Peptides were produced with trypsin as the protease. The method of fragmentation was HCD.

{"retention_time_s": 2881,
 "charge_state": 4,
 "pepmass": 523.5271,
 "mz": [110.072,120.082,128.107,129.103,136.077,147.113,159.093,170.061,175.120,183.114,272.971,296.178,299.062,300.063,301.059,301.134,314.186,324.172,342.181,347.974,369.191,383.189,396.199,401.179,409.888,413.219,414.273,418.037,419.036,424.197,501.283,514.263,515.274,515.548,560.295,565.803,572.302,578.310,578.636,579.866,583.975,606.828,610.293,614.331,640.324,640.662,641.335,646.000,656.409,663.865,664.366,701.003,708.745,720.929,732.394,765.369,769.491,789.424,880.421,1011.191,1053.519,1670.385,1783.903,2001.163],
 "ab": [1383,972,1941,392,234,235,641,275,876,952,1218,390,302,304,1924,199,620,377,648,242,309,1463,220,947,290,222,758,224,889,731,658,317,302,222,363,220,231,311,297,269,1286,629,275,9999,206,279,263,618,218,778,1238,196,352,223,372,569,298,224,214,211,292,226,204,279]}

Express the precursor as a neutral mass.
First m/z − 1.00728, then × 4: 2090.079 Da.

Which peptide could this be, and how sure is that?
(+42.01)-LWATNHVPEMVRPTLER (firm, 99%)

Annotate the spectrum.
110.07 -> Imm-H, 128.11 -> a1, 159.09 -> Imm-W, 175.12 -> y1, 314.19 -> a2, 324.17 -> b2-H2O, 342.18 -> b2, 383.19 -> b6^2+, 409.89 -> y10^3+, 413.22 -> b3, 424.20 -> internal ATNH, 501.28 -> y8^2+, 514.26 -> b4, 560.30 -> y14^3+, 565.80 -> y9^2+, 583.98 -> y15^3+, 610.29 -> b5-H2O, 614.33 -> y10^2+, 646.00 -> y16^3+, 663.87 -> y11^2+, 664.37 -> y11^2+ 13C, 732.39 -> y12^2+, 765.37 -> b6

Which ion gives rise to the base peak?
m/z 614.331, ion y10^2+, the last 10 residues (PEMVRPTLER), charge 2+.

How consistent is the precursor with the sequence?
The theoretical value, m/z 523.5256, yields a relative error of +2.9 ppm.

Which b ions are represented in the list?
b2, b3, b4 and b6.